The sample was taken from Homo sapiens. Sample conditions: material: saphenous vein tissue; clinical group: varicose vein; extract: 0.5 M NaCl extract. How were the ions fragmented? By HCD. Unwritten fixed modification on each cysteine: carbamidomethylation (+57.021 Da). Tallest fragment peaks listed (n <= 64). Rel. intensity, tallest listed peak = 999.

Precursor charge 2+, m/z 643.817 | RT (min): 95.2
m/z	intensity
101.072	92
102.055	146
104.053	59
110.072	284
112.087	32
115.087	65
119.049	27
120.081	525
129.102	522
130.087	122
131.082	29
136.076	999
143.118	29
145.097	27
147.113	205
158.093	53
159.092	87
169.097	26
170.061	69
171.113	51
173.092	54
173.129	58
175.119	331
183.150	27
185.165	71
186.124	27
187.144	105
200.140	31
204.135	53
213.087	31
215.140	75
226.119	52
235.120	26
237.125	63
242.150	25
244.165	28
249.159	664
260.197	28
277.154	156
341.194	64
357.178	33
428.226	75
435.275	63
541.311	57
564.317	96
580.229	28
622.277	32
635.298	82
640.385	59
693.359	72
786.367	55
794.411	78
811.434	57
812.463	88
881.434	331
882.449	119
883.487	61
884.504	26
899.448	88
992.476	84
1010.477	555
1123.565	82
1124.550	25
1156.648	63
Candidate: YLESTEEFIR
Confidence: confident
Other contenders: none close
Calculated mass: 1285.6190 Da
Explained intensity: 56%
Cleavages seen: 8 of 9
Annotated peaks: 136.076 [imm. Y] | 249.159 [a2] | 1010.477 [y8] | 120.081 [imm. F] | 881.434 [y7] | 175.119 [y1] | 277.154 [b2] | 102.055 [imm. E] | 564.317 [y4] | 992.476 [y8-H2O] | 1123.565 [y9] | 635.298 [prec-NH3 2+] | 794.411 [y6] | 693.359 [y5] | 435.275 [y3] | 158.093 [y1-NH3] | 112.087 [imm. R-NH3]